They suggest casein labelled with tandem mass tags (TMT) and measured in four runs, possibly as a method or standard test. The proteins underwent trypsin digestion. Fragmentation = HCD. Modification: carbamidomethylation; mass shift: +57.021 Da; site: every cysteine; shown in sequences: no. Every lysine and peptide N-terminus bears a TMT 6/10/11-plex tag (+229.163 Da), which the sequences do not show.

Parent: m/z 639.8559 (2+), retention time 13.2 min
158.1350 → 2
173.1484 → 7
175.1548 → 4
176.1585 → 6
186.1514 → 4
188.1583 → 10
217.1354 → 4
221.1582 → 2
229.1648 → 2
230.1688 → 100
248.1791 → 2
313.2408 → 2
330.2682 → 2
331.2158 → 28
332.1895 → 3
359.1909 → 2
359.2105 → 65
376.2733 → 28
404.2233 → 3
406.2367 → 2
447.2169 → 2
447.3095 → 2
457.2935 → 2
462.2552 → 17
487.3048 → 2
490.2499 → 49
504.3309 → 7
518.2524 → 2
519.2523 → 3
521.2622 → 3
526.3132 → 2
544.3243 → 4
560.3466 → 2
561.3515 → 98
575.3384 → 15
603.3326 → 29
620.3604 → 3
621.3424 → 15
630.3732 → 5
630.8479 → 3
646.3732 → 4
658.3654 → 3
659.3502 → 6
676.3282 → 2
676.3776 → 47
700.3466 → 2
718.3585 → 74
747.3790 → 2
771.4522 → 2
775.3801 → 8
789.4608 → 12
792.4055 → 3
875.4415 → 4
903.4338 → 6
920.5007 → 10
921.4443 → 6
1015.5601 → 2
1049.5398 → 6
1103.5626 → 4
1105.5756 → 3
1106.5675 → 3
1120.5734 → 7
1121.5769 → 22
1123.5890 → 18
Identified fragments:
y1 +K	376.2733
y2 +Q	504.3309
y3 +G	561.3515
y4 +D	676.3776
y5 +L	789.4608
y6 +M	920.5007
b1 +E	359.2105
b2 +M	490.2499
b3 +L	603.3326
b4 +D	718.3585
b5 +G	775.3801
b6 +Q	903.4338
y2-NH3	487.3048
y3-NH3	544.3243
y4-H2O	658.3654
y4-NH3	659.3502
y5-H2O	771.4522
b4-H2O	700.3466
a1	331.2158
a2	462.2552
a3	575.3384
a6	875.4415
prec-H2O^2+	630.8479
whole tag	230.1688
Candidates:
- EMLDGQK (confidence 60%)
- MELDGQK (confidence 5%)
- MEIDGQK (confidence 5%)
- none of these (confidence 30%)
Measured neutral mass: 1277.697 Da